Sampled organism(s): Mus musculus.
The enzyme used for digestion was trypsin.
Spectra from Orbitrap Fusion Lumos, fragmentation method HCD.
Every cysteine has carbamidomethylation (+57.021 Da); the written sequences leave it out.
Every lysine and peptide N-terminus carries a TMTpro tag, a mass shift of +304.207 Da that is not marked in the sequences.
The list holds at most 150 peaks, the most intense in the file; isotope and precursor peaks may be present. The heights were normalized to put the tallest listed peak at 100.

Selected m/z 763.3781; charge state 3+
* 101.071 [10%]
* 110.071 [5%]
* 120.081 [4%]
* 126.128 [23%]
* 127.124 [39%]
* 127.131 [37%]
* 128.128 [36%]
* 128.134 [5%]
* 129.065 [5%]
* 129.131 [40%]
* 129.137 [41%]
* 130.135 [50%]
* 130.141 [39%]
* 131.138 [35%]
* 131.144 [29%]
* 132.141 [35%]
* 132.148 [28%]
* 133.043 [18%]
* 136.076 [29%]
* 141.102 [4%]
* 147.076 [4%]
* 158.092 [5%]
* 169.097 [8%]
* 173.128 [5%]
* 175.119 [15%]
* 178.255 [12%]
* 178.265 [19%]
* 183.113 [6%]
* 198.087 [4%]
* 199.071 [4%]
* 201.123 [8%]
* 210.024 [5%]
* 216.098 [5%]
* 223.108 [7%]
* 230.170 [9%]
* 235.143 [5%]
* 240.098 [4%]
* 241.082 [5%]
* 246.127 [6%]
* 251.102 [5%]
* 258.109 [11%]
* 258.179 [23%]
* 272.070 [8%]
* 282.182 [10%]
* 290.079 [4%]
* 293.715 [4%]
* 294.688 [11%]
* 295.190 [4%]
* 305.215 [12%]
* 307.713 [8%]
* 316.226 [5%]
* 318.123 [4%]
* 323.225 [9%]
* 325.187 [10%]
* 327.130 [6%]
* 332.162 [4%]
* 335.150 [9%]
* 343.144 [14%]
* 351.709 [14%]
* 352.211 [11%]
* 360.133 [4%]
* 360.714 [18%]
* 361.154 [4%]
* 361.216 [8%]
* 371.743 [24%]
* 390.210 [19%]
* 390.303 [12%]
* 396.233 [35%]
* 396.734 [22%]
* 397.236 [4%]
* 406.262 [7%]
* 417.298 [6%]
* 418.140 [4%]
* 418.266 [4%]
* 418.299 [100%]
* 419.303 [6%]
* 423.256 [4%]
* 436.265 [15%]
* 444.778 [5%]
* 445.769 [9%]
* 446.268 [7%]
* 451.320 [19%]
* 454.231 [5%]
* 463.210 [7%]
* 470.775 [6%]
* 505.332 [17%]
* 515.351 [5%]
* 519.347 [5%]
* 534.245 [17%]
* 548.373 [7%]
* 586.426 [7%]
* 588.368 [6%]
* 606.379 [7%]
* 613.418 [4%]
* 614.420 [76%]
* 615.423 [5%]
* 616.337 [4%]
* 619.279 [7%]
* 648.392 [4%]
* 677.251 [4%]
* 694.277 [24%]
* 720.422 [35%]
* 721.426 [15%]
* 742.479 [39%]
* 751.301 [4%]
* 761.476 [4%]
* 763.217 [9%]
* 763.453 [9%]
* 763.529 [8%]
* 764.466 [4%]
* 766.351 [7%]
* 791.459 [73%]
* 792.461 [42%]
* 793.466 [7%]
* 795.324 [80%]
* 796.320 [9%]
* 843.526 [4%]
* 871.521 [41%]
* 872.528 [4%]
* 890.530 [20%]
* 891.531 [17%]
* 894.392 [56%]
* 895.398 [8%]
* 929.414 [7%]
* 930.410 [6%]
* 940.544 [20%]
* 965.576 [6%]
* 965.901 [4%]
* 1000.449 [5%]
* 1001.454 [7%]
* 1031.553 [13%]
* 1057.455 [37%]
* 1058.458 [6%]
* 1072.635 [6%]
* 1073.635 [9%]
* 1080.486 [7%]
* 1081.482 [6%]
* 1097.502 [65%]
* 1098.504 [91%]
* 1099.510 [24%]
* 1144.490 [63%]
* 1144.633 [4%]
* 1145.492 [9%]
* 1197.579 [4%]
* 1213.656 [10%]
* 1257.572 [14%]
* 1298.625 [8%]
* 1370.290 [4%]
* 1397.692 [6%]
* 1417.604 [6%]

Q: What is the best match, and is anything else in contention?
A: LPVQECLSYVTCAQCR
Assignment confidence: 0.99
Alternative assignments: n/a

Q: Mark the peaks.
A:
- imm. Q, 101.071
- tag reporter, 126.128
- tag reporter, 127.124
- tag reporter, 127.131
- tag reporter, 128.128
- tag reporter, 128.134
- tag reporter, 129.131
- tag reporter, 129.137
- tag reporter, 130.135
- tag reporter, 130.141
- tag reporter, 131.138
- tag reporter, 131.144
- tag reporter, 132.141
- tag reporter, 132.148
- imm. C(cam), 133.043
- imm. Y, 136.076
- y1-NH3, 158.092
- int(LS-CO), 173.128
- y1, 175.119
- int(LS-H2O), 183.113
- int(LS), 201.123
- int(SY-CO), 223.108
- int(QE-H2O), 240.098
- int(SY), 251.102
- int(QE), 258.109
- int(EC-H2O), 272.070
- int(EC), 290.079
- tag ion, 305.215
- y2-NH3, 318.123
- int(PVQ), 325.187
- y2, 335.150
- int(CLS-H2O), 343.144
- int(CAQ), 360.133
- int(CLS), 361.154
- a1, 390.303
- int(QEC), 418.140
- b1, 418.299
- b1 M+1, 419.303
- int(PVQE), 454.231
- y3, 463.210
- b2, 515.351
- y4, 534.245
- a3, 586.426
- b3, 614.420
- b3 M+1, 615.423
- y5-NH3, 677.251
- y5, 694.277
- b4, 742.479
- y6, 795.324
- a5, 843.526
- b5, 871.521
- b5 M+1, 872.528
- y7, 894.392
- y7 M+1, 895.398
- b6, 1031.553
- y8, 1057.455
- y8 M+1, 1058.458
- y9, 1144.490
- b7, 1144.633
- y9 M+1, 1145.492
- b8-H2O, 1213.656
- y10, 1257.572
- y11, 1417.604
Likely co-fragmented peptide: TVTNAVVTVPAYFNDSQR (3+, m/z 762.74): y3 390.210, b2 505.332, b3 606.379, y5 619.279, b4 720.422, y6 766.351, b5 791.459, b6 890.530, y7 929.414, y8 1000.449, y9 1097.502